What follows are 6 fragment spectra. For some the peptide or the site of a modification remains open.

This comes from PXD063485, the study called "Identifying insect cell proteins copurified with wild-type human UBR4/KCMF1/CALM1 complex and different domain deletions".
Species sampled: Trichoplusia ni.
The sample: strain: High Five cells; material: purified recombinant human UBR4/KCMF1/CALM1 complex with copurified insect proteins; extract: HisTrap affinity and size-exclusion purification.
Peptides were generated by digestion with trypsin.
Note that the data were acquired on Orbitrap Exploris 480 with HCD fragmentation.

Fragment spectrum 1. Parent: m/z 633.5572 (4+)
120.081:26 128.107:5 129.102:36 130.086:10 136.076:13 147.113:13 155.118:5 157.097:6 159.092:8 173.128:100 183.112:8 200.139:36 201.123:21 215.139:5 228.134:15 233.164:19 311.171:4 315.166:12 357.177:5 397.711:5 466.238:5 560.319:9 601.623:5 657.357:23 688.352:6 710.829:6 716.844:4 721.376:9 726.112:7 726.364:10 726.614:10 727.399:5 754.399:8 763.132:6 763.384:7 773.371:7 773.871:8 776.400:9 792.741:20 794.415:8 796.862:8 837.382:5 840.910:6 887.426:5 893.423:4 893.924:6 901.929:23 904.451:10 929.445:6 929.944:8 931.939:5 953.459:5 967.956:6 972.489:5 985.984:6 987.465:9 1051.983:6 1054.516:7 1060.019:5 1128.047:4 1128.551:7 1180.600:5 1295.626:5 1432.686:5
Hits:
#1 SINLEGNPLC[Carbamidomethyl]HDYIQTDHYIK isolated at M+1 0.99
Elemental formula: C111H168N30O36S | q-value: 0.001 | Protein match: Uncharacterized protein LOC113495565 isoform X1 (LOC113495565, A0A7E5VPN9) | Position in protein: 651-671
Explained peaks: 173.128 = a2, 129.102 = y1-H2O, 200.139 = internal IN-CO, 901.929 = y14^2, 201.123 = b2, 228.134 = internal IN, 147.113 = y1, 136.076 = immonium Y, 315.166 = b3, 904.451 = y7, 130.086 = y1-NH3, 776.400 = y6, 560.319 = y4, 987.465 = y16^2, 796.862 = y12^2, 183.112 = b2-H2O, 1051.983 = y17^2, 893.924 = y14-NH3^2 M+1, 1432.686 = y11, 601.623 = y14^3, 887.426 = y7-NH3, 1180.600 = y9, 1295.626 = y10, 357.177 = internal NLE, 893.423 = y14-NH3^2, 716.844 = y11^2

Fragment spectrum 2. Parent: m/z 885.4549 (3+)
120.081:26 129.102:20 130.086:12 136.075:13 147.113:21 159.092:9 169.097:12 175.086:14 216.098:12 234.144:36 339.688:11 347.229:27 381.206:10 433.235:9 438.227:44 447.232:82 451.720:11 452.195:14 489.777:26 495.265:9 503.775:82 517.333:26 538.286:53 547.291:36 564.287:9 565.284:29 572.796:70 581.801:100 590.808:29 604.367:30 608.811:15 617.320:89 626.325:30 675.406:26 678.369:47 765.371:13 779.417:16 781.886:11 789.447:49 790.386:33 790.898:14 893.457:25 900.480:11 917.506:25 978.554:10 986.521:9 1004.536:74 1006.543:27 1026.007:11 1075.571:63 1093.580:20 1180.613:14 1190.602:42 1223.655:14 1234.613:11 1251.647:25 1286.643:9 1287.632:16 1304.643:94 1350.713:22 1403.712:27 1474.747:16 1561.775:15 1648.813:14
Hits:
#1 [Carbamyl]-RDHLLTNLSSAVNDASQNASGLLSK 0.70
Explained peaks: 581.801 = b10-H2O^2, 1304.643 = y13, 617.320 = b11-H2O^2, 503.775 = b8^2, 447.232 = b7^2, 1004.536 = y10, 1075.571 = y11, 538.286 = y11^2, 789.447 = y8, 678.369 = b5, 438.227 = b7-H2O^2, 1190.602 = y12, 547.291 = b9^2, 234.144 = y2, 626.325 = b11^2, 604.367 = y6, 590.808 = b10^2, 565.284 = b4, 347.229 = y3, 1403.712 = y14, 1006.543 = b8, 675.406 = y7, 517.333 = y5, 1251.647 = b11, 917.506 = y9, 893.457 = b7, 1350.713 = b12, 147.113 = y1, 129.102 = y1-H2O, 1093.580 = b9, 779.417 = b6, 1474.747 = y15, 1561.775 = y16, 1648.813 = y17, 1180.613 = b10, 452.195 = b3, 1223.655 = a11, 130.086 = y1-NH3, 216.098 = internal TN, 900.480 = y9-NH3, 1026.007 = b19^2, 339.688 = b5^2, 1234.613 = b11-NH3, 781.886 = b14-NH3^2, 978.554 = a8, 381.206 = b6-H2O^2, 495.265 = b8-NH3^2, 986.521 = y10-H2O, 1286.643 = y13-H2O

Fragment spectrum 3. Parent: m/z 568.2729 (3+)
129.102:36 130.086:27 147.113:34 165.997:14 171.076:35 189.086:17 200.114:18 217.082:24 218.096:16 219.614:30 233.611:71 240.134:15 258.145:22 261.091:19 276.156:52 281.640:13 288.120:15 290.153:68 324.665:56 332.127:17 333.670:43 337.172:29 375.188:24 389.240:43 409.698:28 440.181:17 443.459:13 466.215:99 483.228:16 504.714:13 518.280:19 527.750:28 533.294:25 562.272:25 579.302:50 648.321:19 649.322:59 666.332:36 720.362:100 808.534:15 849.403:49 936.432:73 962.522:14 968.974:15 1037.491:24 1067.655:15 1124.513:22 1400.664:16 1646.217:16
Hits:
#1 [Carbamyl]-RHELSTSEAMELEK 0.90
Elemental formula: C69H115N21O27S | Mass error: -1.4 ppm | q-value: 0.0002 | Protein match: Nucleoprotein TPR (LOC113495827, A0A7E5VQQ7) | Position in protein: 640-653
Explained peaks: 720.362 = y6, 466.215 = b3, 936.432 = y8, 233.611 = b3^2, 290.153 = b4^2, 649.322 = y5, 324.665 = b5-H2O^2, 276.156 = y2, 579.302 = b4, 849.403 = y7, 333.670 = b5^2, 389.240 = y3, 129.102 = y1-H2O, 666.332 = b5, 171.076 = internal ST-H2O, 147.113 = y1, 337.172 = b2, 527.750 = b9^2, 130.086 = y1-NH3, 562.272 = precursor-H2O^3, 217.082 = internal SE, 1037.491 = y9, 375.188 = b6-H2O^2, 1124.513 = y10, 258.145 = y2-H2O, 261.091 = internal ME, 648.321 = b5-H2O, 518.280 = y4, 200.114 = b1, 332.127 = internal EAM, 189.086 = internal ST, 483.228 = b8-H2O^2, 288.120 = internal SEA, 281.640 = b4-NH3^2

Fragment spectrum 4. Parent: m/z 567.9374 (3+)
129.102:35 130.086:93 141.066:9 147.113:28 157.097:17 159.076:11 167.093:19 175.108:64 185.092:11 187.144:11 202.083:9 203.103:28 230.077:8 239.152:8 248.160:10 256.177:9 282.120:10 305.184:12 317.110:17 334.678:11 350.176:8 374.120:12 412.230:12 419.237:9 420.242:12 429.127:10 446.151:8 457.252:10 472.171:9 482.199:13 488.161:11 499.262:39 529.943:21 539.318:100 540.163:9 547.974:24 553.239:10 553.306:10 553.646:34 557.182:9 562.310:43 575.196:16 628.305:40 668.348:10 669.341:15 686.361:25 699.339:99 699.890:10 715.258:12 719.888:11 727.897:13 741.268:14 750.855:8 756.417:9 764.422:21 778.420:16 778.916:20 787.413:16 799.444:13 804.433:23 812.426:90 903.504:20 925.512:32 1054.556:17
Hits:
#1 TTSNDEEILAESH[Carbamidomethyl]AK 0.75
Explained peaks: 699.339 = y6, 130.086 = y1-NH3, 812.426 = y7, 175.108 = a2, 628.305 = y5, 499.262 = y4, 129.102 = y1-H2O, 925.512 = y8, 203.103 = b2, 147.113 = y1, 317.110 = internal SND, 1054.556 = y9, 482.199 = internal AESH[Carbamidomethyl], 374.120 = internal DEE, 412.230 = y3, 185.092 = b2-H2O, 488.161 = internal NDEE, 282.120 = internal SH[Carbamidomethyl], 202.083 = internal SN, 446.151 = internal SNDE, 230.077 = internal ND, 350.176 = y6^2

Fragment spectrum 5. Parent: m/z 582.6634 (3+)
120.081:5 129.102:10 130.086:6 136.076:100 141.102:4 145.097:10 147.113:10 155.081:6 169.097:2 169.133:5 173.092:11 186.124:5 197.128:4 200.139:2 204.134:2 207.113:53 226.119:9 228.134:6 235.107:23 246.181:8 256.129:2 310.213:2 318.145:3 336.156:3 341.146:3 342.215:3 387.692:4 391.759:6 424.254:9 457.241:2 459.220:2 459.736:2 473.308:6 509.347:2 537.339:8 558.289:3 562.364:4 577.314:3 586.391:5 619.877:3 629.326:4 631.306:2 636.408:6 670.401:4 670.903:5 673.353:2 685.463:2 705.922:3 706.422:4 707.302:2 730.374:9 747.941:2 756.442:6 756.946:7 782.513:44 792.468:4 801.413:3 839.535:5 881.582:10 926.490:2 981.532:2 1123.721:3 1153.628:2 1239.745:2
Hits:
#1 YATATDGK[Carbamidomethyl]VPVINIVK 0.75
Explained peaks: 136.076 = immonium Y, 207.113 = a2, 782.513 = y7, 235.107 = b2, 173.092 = internal AT, 145.097 = internal AT-CO, 147.113 = y1, 881.582 = y8, 129.102 = y1-H2O, 424.254 = internal PVIN, 537.339 = internal PVINI, 246.181 = y2, 756.946 = y14^2 M+1, 391.759 = y7^2, 130.086 = y1-NH3, 636.408 = internal PVINIV, 155.081 = internal AT-H2O, 473.308 = y4, 756.442 = y14^2, 228.134 = internal IN, 169.133 = internal VP-CO, 586.391 = y5, 670.903 = y12^2 M+1, 197.128 = internal VP, 562.364 = y10^2, 670.401 = y12^2, 706.422 = y13^2 M+1, 342.215 = internal GK[Carbamidomethyl]V, 705.922 = y13^2, 336.156 = b3, 619.877 = y11^2, 318.145 = b3-H2O, 1123.721 = y10, 685.463 = y6, 310.213 = internal PVI, 457.241 = internal DGK[Carbamidomethyl]V, 200.139 = internal IN-CO, 459.220 = internal TDGK[Carbamidomethyl]

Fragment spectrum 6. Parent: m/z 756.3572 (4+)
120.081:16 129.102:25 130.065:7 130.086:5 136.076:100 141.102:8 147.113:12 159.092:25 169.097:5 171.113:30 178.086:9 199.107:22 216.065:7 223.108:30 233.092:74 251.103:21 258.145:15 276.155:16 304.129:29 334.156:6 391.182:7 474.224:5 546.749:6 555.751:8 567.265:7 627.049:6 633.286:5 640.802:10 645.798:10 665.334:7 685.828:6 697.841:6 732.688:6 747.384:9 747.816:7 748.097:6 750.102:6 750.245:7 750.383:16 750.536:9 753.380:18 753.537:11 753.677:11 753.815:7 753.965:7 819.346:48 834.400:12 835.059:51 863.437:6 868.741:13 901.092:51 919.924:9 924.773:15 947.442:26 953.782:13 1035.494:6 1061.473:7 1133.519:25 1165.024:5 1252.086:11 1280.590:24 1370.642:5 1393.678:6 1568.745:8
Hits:
#1 YSAPTPQRPAN[Deamidated]GDWSIFWKGENQDEK 0.85
Elemental formula: C135H192N36O44 | Mass error: +3.4 ppm | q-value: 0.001 | Protein match: Protein purity of essence (LOC113494523, A0A7E5VK81) | Position in protein: 2656-2681
Explained peaks: 136.076 = immonium Y, 233.092 = b2-H2O, 835.059 = y21^3, 901.092 = y23^3, 819.346 = y7, 223.108 = a2, 171.113 = internal PT-CO, 304.129 = b3-H2O, 947.442 = y8, 1133.519 = y9, 129.102 = y1-H2O, 159.092 = immonium W, 1280.590 = y10, 199.107 = internal PT, 251.103 = b2, 120.081 = immonium F, 276.155 = y2, 258.145 = y2-H2O, 924.773 = y24^3, 953.782 = y25^3, 868.741 = y22^3, 147.113 = y1, 1252.086 = y21^2, 640.802 = y10^2, 919.924 = y15^2, 141.102 = internal AP-CO, 665.334 = internal PQRPAN[Deamidated], 1061.473 = y18^2, 567.265 = y9^2, 391.182 = y3, 334.156 = internal FW, 1393.678 = y11, 633.286 = y5, 169.097 = internal AP, 474.224 = y8^2, 130.086 = y1-NH3